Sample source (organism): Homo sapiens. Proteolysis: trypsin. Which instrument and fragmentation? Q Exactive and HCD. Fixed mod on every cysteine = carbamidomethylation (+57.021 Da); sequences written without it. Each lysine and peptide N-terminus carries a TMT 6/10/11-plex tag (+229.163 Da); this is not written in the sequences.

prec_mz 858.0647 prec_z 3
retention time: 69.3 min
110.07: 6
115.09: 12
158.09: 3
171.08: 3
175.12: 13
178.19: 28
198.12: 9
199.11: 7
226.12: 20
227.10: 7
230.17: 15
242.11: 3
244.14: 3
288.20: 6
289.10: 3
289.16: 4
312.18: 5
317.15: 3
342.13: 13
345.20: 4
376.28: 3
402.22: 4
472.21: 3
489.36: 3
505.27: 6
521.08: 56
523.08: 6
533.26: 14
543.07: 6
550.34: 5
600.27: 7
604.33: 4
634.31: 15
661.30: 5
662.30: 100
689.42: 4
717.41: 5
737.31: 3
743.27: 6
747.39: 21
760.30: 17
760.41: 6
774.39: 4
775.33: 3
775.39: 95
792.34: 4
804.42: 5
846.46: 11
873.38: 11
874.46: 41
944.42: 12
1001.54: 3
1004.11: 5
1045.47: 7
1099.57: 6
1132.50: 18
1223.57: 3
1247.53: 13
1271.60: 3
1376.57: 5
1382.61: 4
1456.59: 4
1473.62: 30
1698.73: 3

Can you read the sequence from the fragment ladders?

The uncharged mass of the precursor at m/z 858.0647 (3+) is 2571.172 Da.

y ions: C-terminus first, starting mass water plus a proton (19.018):
y1 175.12: +156.10 = R
y2 312.18: +137.06 = H
y3 472.21: +160.03 = C(+57.02)
y4 600.27: +128.06 = Q
y5 760.30: +160.03 = C(+57.02)
y6 873.38: +113.08 = L/I
y7 944.42: +71.04 = A
y8 1045.47: +101.05 = T
y9 1132.50: +87.03 = S
y10 1247.53: +115.03 = D
y11 1376.57: +129.04 = E
y12 1473.62: +97.05 = P
y14 1698.73: +225.11 = possibly P + Q (order not shown)
Last y ion to whole peptide (MH+): 873.45 = a stretch of undetermined residues

b series, read from the N-terminus, starting from a proton (1.007):
b1 345.20: +344.19 = D with the terminal +229.16
b2 402.22: +57.02 = G
b3 533.26: +131.04 = M
b4 662.30: +129.04 = E
b5 775.39: +113.09 = L/I
b6 874.46: +99.07 = V
b8 1099.57: +225.11 = possibly P + Q (order not shown)

These singly charged ions give only part of the sequence: DGMELV(225.11 Da)PEDSTALCQCHR. Each L may be isoleucine.

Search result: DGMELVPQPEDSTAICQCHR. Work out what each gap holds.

225.11 = PQ (calculated 225.111)
The whole peptide comes to 2571.172 Da, against 2571.172 measured.

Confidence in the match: near certain
Fragment matches: 662.30 [b4], 775.39 [b5], 874.46 [b6], 1473.62 [y12], 747.39 [a5], 226.12 [PQ internal], 1132.50 [y9], 760.30 [y5], 230.17 [whole tag], 634.31 [a4], 533.26 [b3], 342.13 [PED internal], 175.12 [y1], 1247.53 [y10], 944.42 [y7], 873.38 [y6], 846.46 [a6], 198.12 [PQ-CO internal], 1045.47 [y8], 227.10 [PE internal], 600.27 [y4], 199.11 [PE-CO internal], 1099.57 [b8], 505.27 [a3], 743.27 [y5-NH3], 110.07 [imm H], 1376.57 [y11], 312.18 [y2], 345.20 [b1], 402.22 [b2], 1456.59 [y12-NH3], 792.34 [y13-H2O^2], 1698.73 [y14], 737.31 [y12^2], 472.21 [y3], 289.10 [CQ internal], 158.09 [y1-NH3]